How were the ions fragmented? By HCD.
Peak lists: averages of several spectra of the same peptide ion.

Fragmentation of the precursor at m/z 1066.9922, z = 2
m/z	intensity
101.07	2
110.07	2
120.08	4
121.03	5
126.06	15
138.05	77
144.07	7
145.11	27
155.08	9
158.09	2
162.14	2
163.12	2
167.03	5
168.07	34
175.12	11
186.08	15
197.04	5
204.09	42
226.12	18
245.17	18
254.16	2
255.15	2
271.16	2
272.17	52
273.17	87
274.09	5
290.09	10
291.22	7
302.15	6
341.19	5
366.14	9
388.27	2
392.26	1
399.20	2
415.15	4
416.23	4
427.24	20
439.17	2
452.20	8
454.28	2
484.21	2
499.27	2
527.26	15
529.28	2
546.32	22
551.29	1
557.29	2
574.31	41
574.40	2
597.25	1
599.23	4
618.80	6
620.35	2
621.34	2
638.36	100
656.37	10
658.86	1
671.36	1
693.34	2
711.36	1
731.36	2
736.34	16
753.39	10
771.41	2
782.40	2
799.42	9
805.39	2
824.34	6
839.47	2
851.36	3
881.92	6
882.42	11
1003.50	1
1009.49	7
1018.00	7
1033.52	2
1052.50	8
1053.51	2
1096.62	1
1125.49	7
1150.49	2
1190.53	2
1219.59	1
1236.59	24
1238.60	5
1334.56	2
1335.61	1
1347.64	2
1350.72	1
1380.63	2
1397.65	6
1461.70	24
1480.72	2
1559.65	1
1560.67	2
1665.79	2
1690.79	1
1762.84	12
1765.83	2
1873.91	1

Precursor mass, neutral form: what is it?
2131.970 Da, the result of (m/z minus 1.00728) times 2.

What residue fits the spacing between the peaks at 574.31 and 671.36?
The gap equals 97.05 and corresponds to proline (P), which has a residue mass of 97.05.

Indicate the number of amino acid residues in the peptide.
18 residues long.

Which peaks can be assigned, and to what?
175.12 [y1], 272.17 [y2], 439.17 [y3], 736.34 [y6], 1150.49 [y10], 1334.56 [y12], 273.17 [b1], 427.24 [b3], 574.31 [b4], 671.36 [b5], 799.42 [b6], 1397.65 [b12], 158.09 [y1-NH3], 254.16 [y2-H2O], 255.15 [y2-NH3], 341.19 [y3-H3PO4], 454.28 [y4-H3PO4], 638.36 [y6-H3PO4], 753.39 [y7-H3PO4], 1052.50 [y10-H3PO4], 1236.59 [y12-H3PO4], 618.80 [y12-H3PO4²⁺], 1461.70 [y14-H3PO4], 1665.79 [y16-H3PO4], 1762.84 [y17-H3PO4], 881.92 [y17-H3PO4²⁺], 557.29 [b4-NH3], 245.17 [a1], 546.32 [a4], 1018.00 [precursor-H3PO4²⁺], 155.08 [internal PG], 226.12 [internal PQ], 302.15 [internal PGF], 399.20 [internal PGFP], 415.15 [internal PSDD], 484.21 [internal PSPSD], 527.26 [internal PGFPQ], 599.23 [internal PSPSDD], 101.07 [Q immonium], 120.08 [F immonium], 145.11 [whole tag], 882.42 [y17-H3PO4²⁺ 13C], 1053.51 [y10-H3PO4 13C]

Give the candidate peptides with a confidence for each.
{"[+144.1021]-QPGFPQPSPSDDPSLS[+79.9663]PR": "almost certain"}

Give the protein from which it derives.
Protein phosphatase 1 regulatory subunit 14A (Ppp1r14a, Q91VC7), residues 121 to 138.

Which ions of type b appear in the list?
b1, b3, b4, b5, b6 and b12.

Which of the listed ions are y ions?
y1, y2, y3, y6, y10 and y12.